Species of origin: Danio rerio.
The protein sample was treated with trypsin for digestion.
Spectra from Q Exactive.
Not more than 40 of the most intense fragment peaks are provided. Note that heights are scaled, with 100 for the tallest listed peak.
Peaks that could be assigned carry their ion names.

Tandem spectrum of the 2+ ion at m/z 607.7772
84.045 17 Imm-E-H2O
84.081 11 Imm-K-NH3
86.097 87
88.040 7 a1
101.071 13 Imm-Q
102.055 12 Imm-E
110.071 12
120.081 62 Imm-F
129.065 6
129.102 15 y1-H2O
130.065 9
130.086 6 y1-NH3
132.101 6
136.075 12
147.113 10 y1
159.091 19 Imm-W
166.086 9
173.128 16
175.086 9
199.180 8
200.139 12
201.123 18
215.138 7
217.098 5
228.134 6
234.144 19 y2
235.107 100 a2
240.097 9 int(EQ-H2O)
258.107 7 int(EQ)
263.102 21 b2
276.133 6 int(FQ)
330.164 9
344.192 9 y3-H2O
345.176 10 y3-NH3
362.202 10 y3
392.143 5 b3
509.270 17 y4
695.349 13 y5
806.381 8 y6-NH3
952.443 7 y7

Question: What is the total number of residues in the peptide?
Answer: Length: 9 residues.

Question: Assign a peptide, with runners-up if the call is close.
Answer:
- DFEQWFQSK (confidence 99%)

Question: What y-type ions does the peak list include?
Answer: y1, y2, y3, y4, y5 and y7.

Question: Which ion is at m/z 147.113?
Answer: It is y1 at m/z 147.113: the last residue (K), charge 1+.